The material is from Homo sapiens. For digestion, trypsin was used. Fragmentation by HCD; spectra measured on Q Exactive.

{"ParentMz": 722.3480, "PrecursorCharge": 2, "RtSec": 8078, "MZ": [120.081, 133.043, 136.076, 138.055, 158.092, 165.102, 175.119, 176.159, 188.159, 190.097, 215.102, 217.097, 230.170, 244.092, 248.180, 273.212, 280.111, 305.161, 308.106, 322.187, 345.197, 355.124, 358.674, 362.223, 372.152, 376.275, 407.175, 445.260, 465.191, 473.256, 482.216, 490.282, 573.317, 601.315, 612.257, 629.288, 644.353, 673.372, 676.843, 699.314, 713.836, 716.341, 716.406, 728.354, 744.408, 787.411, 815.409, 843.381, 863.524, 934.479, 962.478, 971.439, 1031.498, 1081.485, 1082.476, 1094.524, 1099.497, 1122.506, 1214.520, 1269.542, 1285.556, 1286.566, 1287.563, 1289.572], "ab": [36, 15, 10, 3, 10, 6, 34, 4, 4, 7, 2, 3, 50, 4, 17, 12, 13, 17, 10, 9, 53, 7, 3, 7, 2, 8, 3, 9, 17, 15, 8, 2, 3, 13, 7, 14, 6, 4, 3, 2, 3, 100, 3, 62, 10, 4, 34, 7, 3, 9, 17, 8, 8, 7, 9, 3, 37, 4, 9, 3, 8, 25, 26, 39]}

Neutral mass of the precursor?
Computed: 1442.681 Da. Method: (m/z − 1.00728) × 2.

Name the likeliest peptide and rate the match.
#1 [TMT6plex]-DQQDVFC[Carbamidomethyl]FR: 99%

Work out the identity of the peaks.
120.081: imm. F, 133.043: imm. C(cam), 158.092: y(1)-NH3, 175.119: y(1), 215.102: internal DV, 230.170: cleaved tag, 244.092: internal QD, 280.111: internal FC[Carbamidomethyl]-CO, 305.161: y(2)-NH3, 308.106: internal FC[Carbamidomethyl], 322.187: y(2), 345.197: b(1), 372.152: internal QQD, 407.175: internal VFC[Carbamidomethyl], 445.260: a(2), 465.191: y(3)-NH3, 473.256: b(2), 482.216: y(3), 573.317: a(3), 601.315: b(3), 612.257: y(4)-NH3, 629.288: y(4), 699.314: b(4)-NH3, 713.836: parent-NH3 2+, 716.341: b(4), 728.354: y(5), 787.411: a(5), 815.409: b(5), 843.381: y(6), 934.479: a(6), 962.478: b(6), 971.439: y(7), 1081.485: y(8)-H2O, 1082.476: y(8)-NH3, 1099.497: y(8), 1122.506: b(7)

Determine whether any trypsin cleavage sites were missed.
No missed sites.

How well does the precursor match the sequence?
Calculated m/z: 722.3480; error: -0.1 ppm.